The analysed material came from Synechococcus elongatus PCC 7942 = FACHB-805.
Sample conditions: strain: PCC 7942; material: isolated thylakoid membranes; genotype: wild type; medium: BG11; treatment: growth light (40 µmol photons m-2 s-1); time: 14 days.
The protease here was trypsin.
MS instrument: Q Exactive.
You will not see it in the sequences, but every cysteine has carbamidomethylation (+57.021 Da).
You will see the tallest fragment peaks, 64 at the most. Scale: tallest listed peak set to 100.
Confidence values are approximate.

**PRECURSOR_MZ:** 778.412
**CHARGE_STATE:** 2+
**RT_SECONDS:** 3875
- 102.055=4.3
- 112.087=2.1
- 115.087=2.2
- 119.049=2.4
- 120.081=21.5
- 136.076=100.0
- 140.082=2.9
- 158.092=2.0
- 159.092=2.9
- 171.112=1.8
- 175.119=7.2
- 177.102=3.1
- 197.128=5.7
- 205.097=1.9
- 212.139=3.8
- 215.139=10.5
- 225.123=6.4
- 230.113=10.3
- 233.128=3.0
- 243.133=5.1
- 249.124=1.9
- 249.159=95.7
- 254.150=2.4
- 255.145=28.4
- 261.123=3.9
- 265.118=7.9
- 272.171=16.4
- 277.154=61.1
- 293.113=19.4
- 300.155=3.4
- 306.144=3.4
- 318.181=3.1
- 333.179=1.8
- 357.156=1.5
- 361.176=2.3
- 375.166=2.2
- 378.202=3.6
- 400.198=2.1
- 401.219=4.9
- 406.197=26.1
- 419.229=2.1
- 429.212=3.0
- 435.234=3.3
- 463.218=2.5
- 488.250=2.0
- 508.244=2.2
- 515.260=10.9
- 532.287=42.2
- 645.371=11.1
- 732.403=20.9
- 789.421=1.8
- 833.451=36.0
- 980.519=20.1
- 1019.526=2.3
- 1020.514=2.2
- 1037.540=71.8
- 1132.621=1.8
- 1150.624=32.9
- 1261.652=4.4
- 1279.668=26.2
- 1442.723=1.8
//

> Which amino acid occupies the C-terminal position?
Arginine, R.

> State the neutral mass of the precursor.
The calculation (m/z − 1.00728) × 2 returns 1554.809 Da.

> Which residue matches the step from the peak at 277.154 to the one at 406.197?
Observed 129.043, residue mass 129.043, matched to glutamate (E).

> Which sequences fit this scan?
LYELGFTSLPYPR
Confidence: confident, 99%
Other candidates: none in contention

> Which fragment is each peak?
102.06 imm(E), 112.09 imm(R-NH3), 120.08 imm(F), 136.08 imm(Y), 158.09 y1-NH3, 171.11 LG internal, 175.12 y1, 177.10 GF-CO internal, 205.10 GF internal, 215.14 EL-CO internal, 225.12 EL-H2O internal, 233.13 PY-CO internal, 243.13 EL internal, 249.12 FT internal, 249.16 a2, 255.15 y2-NH3, 261.12 PY internal, 265.12 YE-CO internal, 272.17 y2, 277.15 b2, 293.11 YE internal, 300.16 ELG internal, 306.14 GFT internal, 318.18 LGF internal, 378.20 a3, 406.20 b3, 419.23 LGFT internal, 435.23 y3, 463.22 YELG internal, 515.26 y4-NH3, 532.29 y4, 645.37 y5, 732.40 y6, 833.45 y7, 980.52 y8, 1019.53 y9-H2O, 1020.51 y9-NH3, 1037.54 y9, 1132.62 y10-H2O, 1150.62 y10, 1261.65 y11-H2O, 1279.67 y11, 1442.72 y12

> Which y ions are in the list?
y1, y2, y3, y4, y5, y6, y7, y8, y9, y10, y11 and y12.

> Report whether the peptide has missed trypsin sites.
The peptide contains none.

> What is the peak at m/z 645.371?
The ion y5 accounts for m/z 645.371: the last 5 residues (LPYPR), charge 1+.